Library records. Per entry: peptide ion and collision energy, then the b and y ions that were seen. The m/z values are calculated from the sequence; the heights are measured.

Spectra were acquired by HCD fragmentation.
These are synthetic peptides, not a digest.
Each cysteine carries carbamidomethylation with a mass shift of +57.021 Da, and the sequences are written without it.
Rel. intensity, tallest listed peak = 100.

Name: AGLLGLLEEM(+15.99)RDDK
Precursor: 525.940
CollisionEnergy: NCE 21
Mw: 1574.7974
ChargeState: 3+
Mz: [129.066,242.150,262.140,355.234,412.255,469.698,525.340,582.782,611.293,667.835,724.377,752.887]
i: [2.0,20.0,3.0,8.0,2.0,2.0,2.0,6.0,100.0,65.0,13.0,21.0]
label: ["b2","b3","y2","b4","b5","y7++","b6","y9++","y10++","y11++","y12++","y13++"]

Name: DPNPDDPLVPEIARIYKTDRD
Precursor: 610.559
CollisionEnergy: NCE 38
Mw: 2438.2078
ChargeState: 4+
Mz: [134.045,213.087,290.146,327.130,424.183,492.932,506.221,539.210,569.304,625.846,654.237,690.367,738.894,751.289,788.428,797.379,844.970,864.373,893.497,1008.523]
i: [10.0,9.0,13.0,4.0,4.0,13.0,3.0,6.0,5.0,25.0,18.0,23.0,100.0,10.0,9.0,3.0,4.0,11.0,6.0,4.0]
label: ["y1","b2","y2","b3","b4","y12+++","y4","b5","y9++","y10++","b6","y11++","y12++","b7","y13++","y6","y14++","b8","y15++","y17++"]

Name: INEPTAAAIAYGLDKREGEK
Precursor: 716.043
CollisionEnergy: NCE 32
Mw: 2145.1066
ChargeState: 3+
Mz: [228.134,357.177,618.321,633.328,689.870,725.388,746.416,760.907,796.426,846.949,861.442,895.476,952.510,959.997,1017.019,1031.548,1194.611,1265.648,1378.733,1449.770]
i: [59.0,12.0,8.0,9.0,11.0,17.0,22.0,25.0,18.0,23.0,7.0,100.0,24.0,9.0,22.0,16.0,17.0,23.0,6.0,6.0]
label: ["b2","b3","y5","y11++","y12++","y13++","y6","y14++","y15++","y16++","y7","y17++","b10","y18++","y19++","y9","y10","y11","y12","y13"]

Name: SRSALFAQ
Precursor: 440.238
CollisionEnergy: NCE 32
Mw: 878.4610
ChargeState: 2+
Mz: [147.076,218.114,244.140,331.172,331.685,402.210,515.294,662.362,733.399]
i: [100.0,37.0,2.0,2.0,1.0,13.0,61.0,95.0,43.0]
label: ["y1","y2","b2","b3","b6++","b4","b5","b6","b7"]

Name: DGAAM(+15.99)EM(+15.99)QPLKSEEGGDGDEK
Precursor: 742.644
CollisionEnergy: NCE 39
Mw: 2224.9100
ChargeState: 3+
Mz: [147.113,173.056,244.093,276.155,315.130,391.182,448.204,563.231,575.747,620.252,677.274,680.815,806.316,935.359,1022.391,1150.486,1360.623]
i: [42.0,100.0,71.0,48.0,13.0,5.0,36.0,12.0,10.0,14.0,30.0,10.0,18.0,5.0,38.0,11.0,10.0]
label: ["y1","b2","b3","y2","b4","y3","y4","y5","y11++","y6","y7","y13++","y8","y9","y10","y11","y13"]